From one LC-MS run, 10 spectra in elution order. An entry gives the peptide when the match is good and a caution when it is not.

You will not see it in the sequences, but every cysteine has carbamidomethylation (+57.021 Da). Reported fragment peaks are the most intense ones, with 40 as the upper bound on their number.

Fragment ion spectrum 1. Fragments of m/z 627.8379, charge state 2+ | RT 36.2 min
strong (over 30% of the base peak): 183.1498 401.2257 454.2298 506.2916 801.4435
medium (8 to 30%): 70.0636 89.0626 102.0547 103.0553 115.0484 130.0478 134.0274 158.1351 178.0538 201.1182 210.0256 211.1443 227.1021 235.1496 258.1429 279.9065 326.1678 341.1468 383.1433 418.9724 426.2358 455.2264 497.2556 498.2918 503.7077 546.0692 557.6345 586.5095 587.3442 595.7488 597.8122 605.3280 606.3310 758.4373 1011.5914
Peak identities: 605.3280: y5, 801.4435: y7 +PV, 401.2257: y7^2, 1011.5914: y9 +PI, 506.2916: y9^2, 115.0484: b2 +GG, 341.1468: b4 +EP, 454.2298: b5 +I, 426.2358: a5, 326.1678: int. PVE, 70.0636: imm. P, 102.0547: imm. E
Sequence: GGEPIPVEKTGK[+43.0058] (long shot, 20%); or GGEPIPVEK[+43.0058]TGK (long shot, 20%)
The peaks do not settle the modification site.
Neutral mass: 1253.661 Da

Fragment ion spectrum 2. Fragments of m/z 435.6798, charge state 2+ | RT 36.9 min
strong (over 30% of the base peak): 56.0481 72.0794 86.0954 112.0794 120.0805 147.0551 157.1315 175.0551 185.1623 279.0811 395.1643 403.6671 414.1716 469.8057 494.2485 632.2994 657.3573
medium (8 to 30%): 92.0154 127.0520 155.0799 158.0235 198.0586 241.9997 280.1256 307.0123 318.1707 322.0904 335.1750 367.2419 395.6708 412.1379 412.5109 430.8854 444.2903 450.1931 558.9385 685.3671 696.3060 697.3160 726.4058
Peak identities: 335.1750: y3 +GMK, 450.1931: y4 +D, 696.3060: y6 +M[+15.9949]V, 175.0551: b1 +[+43.0058]-M, 322.0904: b2 +M[+15.9949], 72.0794: imm. V
Sequence: [+43.0058]-MM[+15.9949]VDGMK (toss-up, 40%)
Neutral mass: 869.345 Da

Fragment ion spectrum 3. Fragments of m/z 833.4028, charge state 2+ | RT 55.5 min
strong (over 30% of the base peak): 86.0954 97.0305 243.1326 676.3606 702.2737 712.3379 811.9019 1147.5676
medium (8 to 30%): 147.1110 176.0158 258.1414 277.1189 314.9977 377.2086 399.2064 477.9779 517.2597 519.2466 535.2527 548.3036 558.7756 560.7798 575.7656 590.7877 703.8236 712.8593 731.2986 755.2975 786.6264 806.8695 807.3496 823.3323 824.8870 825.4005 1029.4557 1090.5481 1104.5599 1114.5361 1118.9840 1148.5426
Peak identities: 147.1110: y1 +K, 377.2086: y3 +TE, 548.3036: y4 +K[+43.0058], 676.3606: y5 +Q, 1090.5481: y9, 1147.5676: y10 +G, 712.3379: y12^2 +FE, 243.1326: b2 +IE, 519.2466: b4 +FE, 258.1414: y2-18, 703.8236: y12-17^2, 824.8870: precursor-17^2, 277.1189: int. EF, 86.0954: imm. L/I
Sequence: IEFEGDDLAQK[+43.0058]TEK (very likely, 85%)
Mods: carbamylation on K11
Bonds covered: 7 of 13
Neutral mass: 1664.791 Da

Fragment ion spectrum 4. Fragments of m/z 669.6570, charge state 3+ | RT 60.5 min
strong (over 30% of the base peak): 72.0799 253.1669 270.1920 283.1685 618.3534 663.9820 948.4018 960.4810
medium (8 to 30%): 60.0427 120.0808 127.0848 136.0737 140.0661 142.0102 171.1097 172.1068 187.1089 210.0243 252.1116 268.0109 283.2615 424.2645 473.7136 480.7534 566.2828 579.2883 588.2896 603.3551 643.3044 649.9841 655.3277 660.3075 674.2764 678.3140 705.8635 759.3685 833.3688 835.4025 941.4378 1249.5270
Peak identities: 833.3688: y6, 948.4018: y7 +D, 1249.5270: y10 +SDV, 270.1920: b2 +IR, 424.2645: b4 +PG, 960.4810: b8, 480.7534: b8^2, 759.3685: b13^2, 253.1669: b2-17, 127.0848: b2-17^2, 579.2883: b10-17^2, 663.9820: precursor-17^3, 72.0799: imm. V, 136.0737: imm. Y
Sequence: IRPGK[+43.0058]YSDVDDDLWER (long shot, 35%)
Neutral mass: 2005.949 Da

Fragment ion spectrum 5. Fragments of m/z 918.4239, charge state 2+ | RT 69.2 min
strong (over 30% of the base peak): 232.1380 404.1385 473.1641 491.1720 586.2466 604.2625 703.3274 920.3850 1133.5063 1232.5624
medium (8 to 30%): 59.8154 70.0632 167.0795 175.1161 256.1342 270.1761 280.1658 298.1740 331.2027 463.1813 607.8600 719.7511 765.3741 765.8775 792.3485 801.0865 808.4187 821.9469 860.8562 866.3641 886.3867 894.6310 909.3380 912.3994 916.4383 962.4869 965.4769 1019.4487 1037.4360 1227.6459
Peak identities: 175.1161: y1 +R, 232.1380: y2 +G, 331.2027: y3 +V, 920.3850: y8, 1019.4487: y9 +V, 1133.5063: y10 +N, 1232.5624: y11 +V, 765.3741: y14^2 +PSL, 404.1385: b3 +[+27.9949]-YDP, 491.1720: b4 +S, 604.2625: b5 +L, 703.3274: b6 +V, 916.4383: b8 +NV, 473.1641: b4-18, 586.2466: b5-18, 298.1740: int. PSL, 70.0632: imm. P, 765.8775: y14^2 M+1
Sequence: [+27.9949]-YDPSLVNVEETDDVGR (very likely, 90%)
Mods: formylation on the N-terminus
Bonds covered: 10 of 15
Neutral mass: 1834.833 Da

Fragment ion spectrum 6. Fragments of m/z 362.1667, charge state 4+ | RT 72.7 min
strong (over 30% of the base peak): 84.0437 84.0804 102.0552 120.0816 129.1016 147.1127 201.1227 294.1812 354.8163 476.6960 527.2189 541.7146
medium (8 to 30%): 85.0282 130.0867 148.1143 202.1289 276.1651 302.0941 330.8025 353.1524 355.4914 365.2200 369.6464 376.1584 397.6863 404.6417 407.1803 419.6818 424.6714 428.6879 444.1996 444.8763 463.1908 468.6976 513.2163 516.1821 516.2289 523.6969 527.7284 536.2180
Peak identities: 147.1127: y1 +K, 294.1812: y2 +F, 365.2200: y3 +A, 516.2289: y9^2, 129.1016: y1-18, 130.0867: y1-17, 201.1227: a2, 84.0804: imm. K-17, 120.0816: imm. F, 148.1143: y1 M+1
Sequence: DIWLNSANEAFK with a calcium ion in place of two protons (+37.947 Da); the site is not settled (toss-up, 40%)
Neutral mass: 1444.638 Da

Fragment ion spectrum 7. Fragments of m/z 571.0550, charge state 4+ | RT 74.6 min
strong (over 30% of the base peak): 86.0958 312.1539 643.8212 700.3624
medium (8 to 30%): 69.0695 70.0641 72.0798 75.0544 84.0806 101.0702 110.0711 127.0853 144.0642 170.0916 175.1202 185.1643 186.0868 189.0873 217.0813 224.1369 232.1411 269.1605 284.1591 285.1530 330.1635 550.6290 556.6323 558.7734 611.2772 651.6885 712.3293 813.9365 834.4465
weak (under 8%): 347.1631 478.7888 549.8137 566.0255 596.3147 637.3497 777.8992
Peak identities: 175.1202: y1 +R, 232.1411: y2 +G, 347.1631: y3 +D, 611.2772: y5 +TY, 712.3293: y6 +T, 558.7734: y10^2, 643.8212: y12^2 +GL, 700.3624: y13^2 +L, 834.4465: y15^2 +PK[+43.0058], 556.6323: y15^3, 217.0813: b2 +DT, 330.1635: b3 +I, 312.1539: b3-18, 596.3147: b6-18, 189.0873: a2, 186.0868: int. GQ, 269.1605: int. PK[+43.0058], 285.1530: int. VGQ, 70.0641: imm. P, 72.0798: imm. V, 86.0958: imm. L/I, 101.0702: imm. Q, 110.0711: imm. H
Sequence: DTIVGQPK[+43.0058]LGLGPLHTTYDGR (very likely, 90%)
Mods: carbamylation on K8
Bonds covered: 11 of 20
Neutral mass: 2280.191 Da

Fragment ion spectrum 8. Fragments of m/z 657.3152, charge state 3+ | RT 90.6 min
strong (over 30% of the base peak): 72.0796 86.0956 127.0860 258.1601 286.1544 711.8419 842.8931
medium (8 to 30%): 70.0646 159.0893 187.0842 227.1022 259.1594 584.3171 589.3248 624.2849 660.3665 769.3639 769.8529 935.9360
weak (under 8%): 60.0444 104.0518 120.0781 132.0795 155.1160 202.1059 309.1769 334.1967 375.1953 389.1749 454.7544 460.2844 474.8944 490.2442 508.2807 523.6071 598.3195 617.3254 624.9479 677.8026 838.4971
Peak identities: 460.2844: y4, 589.3248: y5 +E, 660.3665: y6 +A, 711.8419: y13^2, 769.3639: y14^2 +D, 842.8931: y15^2 +F, 935.9360: y16^2 +W, 286.1544: b2 +VW, 258.1601: a2, 60.0444: imm. S, 70.0646: imm. P, 72.0796: imm. V, 86.0956: imm. L/I, 120.0781: imm. F, 159.0893: imm. W
Sequence: VWFDPEAQSDIAEAITR with a sodium ion in place of a proton (+21.982 Da); the site is not settled (toss-up, 40%)
Neutral mass: 1968.924 Da

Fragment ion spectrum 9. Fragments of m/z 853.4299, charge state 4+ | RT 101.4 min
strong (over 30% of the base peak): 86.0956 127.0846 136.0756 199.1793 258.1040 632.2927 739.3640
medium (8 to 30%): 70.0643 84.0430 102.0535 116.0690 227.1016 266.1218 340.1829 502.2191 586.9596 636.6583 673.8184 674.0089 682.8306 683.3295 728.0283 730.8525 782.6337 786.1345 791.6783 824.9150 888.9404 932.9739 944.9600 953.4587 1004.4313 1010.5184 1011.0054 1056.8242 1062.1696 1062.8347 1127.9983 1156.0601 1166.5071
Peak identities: 739.3640: y11^2, 824.9150: y12^2 +K[+43.0058], 888.9404: y13^2 +Q, 953.4587: y14^2 +E, 728.0283: y16^3 +YI, 1156.0601: y17^2 +E, 1062.1696: y24^3, 673.8184: y10-18^2, 730.8525: y11-17^2, 944.9600: y14-17^2, 199.1793: a2, 227.1016: int. PE, 340.1829: int. LPE, 632.2927: int. PELYE, 70.0643: imm. P, 84.0430: imm. E-18, 86.0956: imm. L/I, 102.0535: imm. E, 136.0756: imm. Y
Sequence: LLPELYENQEYIEQK[+43.0058]LEEQEREEIFR (toss-up, 40%)
Neutral mass: 3409.690 Da

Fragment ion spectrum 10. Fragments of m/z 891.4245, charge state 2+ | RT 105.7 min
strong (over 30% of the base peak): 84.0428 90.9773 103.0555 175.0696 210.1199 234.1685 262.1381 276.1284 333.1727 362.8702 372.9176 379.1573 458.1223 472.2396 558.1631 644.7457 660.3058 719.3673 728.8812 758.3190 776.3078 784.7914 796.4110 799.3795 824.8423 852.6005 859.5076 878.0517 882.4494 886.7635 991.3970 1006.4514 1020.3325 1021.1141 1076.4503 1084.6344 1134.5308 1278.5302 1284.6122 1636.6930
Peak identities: 262.1381: y2 +DK, 333.1727: y3 +A, 1134.5308: b11
Sequence: AGLDGVEDLLESIDADK + a sodium ion in place of a proton (+21.982 Da) (site open) (long shot, 25%)
Neutral mass: 1780.834 Da

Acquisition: The biological source of the sample is Haloferax mediterranei ATCC 33500. Conditions of this sample: strain: R-4 (ATCC 33500); material: membrane fraction (detergent micelles); genotype: wild type; treatment: anaerobic with 50 mM nitrate (denitrifying); time: 6 days anaerobic incubation; medium: 20% salt water with 0.5% yeast extract; extract: Triton X-100 solubilised membrane proteins; method: reversed-phase peptide LC, positive ESI QTOF, Auto MS/MS. The digestion used trypsin. Ions fragmented via CID.